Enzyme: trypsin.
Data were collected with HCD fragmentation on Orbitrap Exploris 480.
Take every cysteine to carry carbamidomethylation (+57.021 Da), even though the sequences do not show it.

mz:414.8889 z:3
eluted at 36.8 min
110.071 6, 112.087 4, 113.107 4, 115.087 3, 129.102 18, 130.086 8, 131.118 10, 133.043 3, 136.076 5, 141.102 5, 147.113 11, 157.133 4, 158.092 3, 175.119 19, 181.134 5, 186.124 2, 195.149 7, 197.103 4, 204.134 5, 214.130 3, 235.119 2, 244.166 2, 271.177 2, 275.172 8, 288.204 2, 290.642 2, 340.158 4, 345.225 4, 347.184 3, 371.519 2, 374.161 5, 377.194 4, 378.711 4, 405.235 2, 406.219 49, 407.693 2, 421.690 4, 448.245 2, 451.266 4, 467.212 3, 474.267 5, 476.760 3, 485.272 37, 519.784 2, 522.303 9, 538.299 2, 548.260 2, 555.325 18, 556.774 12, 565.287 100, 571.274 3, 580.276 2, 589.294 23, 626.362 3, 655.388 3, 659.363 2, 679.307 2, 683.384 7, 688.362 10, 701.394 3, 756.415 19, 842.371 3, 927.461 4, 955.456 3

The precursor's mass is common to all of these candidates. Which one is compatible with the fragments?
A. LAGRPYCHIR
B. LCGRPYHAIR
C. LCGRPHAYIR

C (LCGRPHAYIR). b and y ions that find a matching peak: 4 for A, 8 for B and 10 for C.

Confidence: 95%
Fragment ions: imm. H = 110.071, imm. R-17 = 112.087, imm. C(cam) = 133.043, imm. Y = 136.076, y1-17 = 158.092, y1 = 175.119, internal GR = 214.130, b4-18^2 = 235.119, y2-17 = 271.177, y2 = 288.204, internal CGR = 374.161, y9^3 = 377.194, y6^2 = 378.711, y7-17^2 = 448.245, y3 = 451.266, y8-17^2 = 476.760, y8^2 = 485.272, y4 = 522.303, y9-17^2 = 556.774, y9^2 = 565.287, y5 = 659.363, y6 = 756.415, a8 = 927.461, b8 = 955.456
Probable second peptide in the scan: RLGIDAGK [z=2] - y1 = 147.113, y2 = 204.134, y3 = 275.172, b5 = 555.325, b6 = 626.362, b7 = 683.384